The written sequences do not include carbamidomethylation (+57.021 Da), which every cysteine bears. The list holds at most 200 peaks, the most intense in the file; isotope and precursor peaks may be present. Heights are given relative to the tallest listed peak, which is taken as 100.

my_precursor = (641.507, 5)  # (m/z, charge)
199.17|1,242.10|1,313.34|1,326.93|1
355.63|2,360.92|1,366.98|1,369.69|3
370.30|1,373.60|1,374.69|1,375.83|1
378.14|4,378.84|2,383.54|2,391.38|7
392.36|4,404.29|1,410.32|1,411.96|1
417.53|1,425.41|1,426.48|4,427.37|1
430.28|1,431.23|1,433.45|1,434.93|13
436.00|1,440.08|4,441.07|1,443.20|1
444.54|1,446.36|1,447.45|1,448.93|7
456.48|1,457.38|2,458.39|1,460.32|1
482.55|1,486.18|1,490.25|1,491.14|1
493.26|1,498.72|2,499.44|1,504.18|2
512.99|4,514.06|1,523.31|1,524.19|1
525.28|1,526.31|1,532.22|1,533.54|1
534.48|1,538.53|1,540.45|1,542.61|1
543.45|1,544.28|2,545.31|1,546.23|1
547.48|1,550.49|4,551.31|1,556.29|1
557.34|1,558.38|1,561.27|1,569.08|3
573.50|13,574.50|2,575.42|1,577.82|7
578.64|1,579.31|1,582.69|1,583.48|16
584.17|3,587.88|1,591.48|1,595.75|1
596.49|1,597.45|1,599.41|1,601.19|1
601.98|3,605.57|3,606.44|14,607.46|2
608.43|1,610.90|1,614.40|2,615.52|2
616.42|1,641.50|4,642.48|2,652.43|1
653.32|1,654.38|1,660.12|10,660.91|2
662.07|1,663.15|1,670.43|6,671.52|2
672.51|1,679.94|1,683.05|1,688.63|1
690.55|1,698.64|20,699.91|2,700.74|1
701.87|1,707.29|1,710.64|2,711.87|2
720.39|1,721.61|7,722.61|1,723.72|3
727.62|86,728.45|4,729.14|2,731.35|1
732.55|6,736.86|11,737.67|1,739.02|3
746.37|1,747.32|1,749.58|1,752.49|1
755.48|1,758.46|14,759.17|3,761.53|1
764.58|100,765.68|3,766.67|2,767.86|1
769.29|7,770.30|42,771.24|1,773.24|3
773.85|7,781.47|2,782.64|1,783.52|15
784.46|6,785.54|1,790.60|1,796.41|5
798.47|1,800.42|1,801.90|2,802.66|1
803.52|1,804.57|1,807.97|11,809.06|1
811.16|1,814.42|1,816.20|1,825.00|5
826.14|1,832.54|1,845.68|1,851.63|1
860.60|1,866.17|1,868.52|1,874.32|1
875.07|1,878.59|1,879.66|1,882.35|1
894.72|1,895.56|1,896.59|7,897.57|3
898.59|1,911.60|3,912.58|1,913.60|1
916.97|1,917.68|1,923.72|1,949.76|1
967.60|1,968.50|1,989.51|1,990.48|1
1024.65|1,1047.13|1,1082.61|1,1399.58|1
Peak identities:
- y5, 573.50
- y7(2+), 391.38
- y11(2+), 606.44
- y13(2+), 739.02
- y14(2+), 796.41
- y15(2+), 825.00
- y16(3+), 583.48
- y18(3+), 660.12
- y19(3+), 698.64
- y20(3+), 727.62
- y22(3+), 807.97
- b6, 670.43
- b7, 783.52
- b9(2+), 512.99
- b13(2+), 729.14
- y21(3+) or b21(3+), 770.30
- y5 iso1, 574.50
- b6 iso1, 671.52
- b7 iso1, 784.46
Sequence: LFGHSQLLQSDDDVGDHQPFAN[+0.9840]AHDVLAR (prob. 75%) or LFGHSQLLQSDDDVGDHQ[+0.9840]PFANAHDVLAR (prob. 20%)
Species: Mus musculus

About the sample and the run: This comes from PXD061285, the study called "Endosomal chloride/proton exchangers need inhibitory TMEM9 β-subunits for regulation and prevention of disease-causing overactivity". In terms of species, the sample is from Mus musculus. Proteins were proteolysed with trypsin. The instrument in this experiment was LTQ Orbitrap Elite; ions were fragmented by CID. Fragment m/z values are accurate only to about 0.5.